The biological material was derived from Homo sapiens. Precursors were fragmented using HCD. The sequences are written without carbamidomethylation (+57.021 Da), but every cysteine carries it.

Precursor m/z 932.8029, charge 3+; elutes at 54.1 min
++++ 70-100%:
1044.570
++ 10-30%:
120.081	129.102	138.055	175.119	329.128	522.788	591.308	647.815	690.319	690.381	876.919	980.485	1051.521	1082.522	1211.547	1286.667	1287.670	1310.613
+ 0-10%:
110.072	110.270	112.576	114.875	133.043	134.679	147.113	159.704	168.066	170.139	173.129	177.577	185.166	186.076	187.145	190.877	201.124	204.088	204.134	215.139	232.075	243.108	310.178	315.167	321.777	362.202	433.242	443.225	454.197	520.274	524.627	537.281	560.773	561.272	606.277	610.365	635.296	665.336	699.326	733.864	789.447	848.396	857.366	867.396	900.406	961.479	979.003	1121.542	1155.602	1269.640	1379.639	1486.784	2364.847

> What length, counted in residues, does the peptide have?
Its length is 27 residues.

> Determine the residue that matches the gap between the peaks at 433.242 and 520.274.
Between the peaks lies a gap of 87.032, matching serine (S), for which the residue mass is 87.032.

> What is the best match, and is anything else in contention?
TINAHQSDIACVSLNQPGTVVASASQK
Confidence: 99%

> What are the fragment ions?
m/z 110.07: imm(H)
m/z 129.10: y1-H2O
m/z 133.04: imm(C(cam))
m/z 147.11: y1
m/z 173.13: internal SL-CO
m/z 187.15: a2
m/z 201.12: internal SL
m/z 215.14: b2
m/z 232.08: internal AC
m/z 243.11: internal NQ
m/z 315.17: internal SLN
m/z 362.20: y3
m/z 433.24: y4
m/z 443.23: internal SLNQ
m/z 520.27: y5
m/z 522.79: y11 2+
m/z 537.28: b5
m/z 591.31: y6
m/z 606.28: b11 2+
m/z 665.34: b6
m/z 690.32: b13-H2O 2+
m/z 690.38: y7
m/z 699.33: b13 2+
m/z 789.45: y8
m/z 867.40: b8
m/z 876.92: b16 2+
m/z 980.49: b9
m/z 1044.57: y11
m/z 1051.52: b10
m/z 1155.60: y12-NH3
m/z 1211.55: b11
m/z 1269.64: y13-NH3
m/z 1286.67: y13
m/z 1287.67: y13 M+1
m/z 1310.61: b12
m/z 1379.64: b13-H2O
m/z 1486.78: y15

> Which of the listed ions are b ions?
b2, b5, b6, b8, b9, b10, b11, b12, b13 and b16.

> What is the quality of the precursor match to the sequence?
The computed m/z is 932.8030; the error is therefore -0.1 ppm.

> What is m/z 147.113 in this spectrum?
The annotation at m/z 147.113 is y1, which stands for the last residue (K), charge 1+.

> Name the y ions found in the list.
y1, y3, y4, y5, y6, y7, y8, y11, y13 and y15.